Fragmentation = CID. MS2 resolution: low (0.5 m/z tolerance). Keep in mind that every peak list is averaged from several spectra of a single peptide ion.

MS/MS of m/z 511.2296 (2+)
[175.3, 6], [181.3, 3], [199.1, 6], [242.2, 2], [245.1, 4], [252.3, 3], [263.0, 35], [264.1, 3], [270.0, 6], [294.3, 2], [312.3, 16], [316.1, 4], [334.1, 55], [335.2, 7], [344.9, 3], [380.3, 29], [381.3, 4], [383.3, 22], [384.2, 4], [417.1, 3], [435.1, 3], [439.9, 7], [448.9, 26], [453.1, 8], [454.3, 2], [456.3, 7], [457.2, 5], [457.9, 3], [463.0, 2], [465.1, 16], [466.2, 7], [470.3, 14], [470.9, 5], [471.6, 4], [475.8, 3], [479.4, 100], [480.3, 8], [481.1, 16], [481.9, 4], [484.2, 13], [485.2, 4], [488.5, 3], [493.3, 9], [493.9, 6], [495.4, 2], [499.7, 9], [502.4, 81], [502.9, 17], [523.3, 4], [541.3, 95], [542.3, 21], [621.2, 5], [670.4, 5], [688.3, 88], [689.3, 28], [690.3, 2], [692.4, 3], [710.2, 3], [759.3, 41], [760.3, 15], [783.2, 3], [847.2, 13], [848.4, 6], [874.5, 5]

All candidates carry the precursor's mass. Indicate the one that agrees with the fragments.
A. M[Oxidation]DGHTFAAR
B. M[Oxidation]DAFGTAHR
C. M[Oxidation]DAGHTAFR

Candidate B: M[Oxidation]DAFGTAHR.

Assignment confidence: very strong
Identified fragments: 245.1: b2-18, 263.0: b2, 312.3: y2, 316.1: b3-18, 334.1: b3, 380.3: y7^2, 383.3: y3, 384.2: y3 isotope, 453.1: a4, 481.1: b4, 484.2: y4, 485.2: y4 isotope, 502.4: precursor-18^2, 523.3: y5-18, 541.3: y5, 542.3: y5 isotope, 621.2: b6-18, 688.3: y6, 689.3: y6 isotope, 710.2: b7, 759.3: y7, 760.3: y7 isotope, 847.2: b8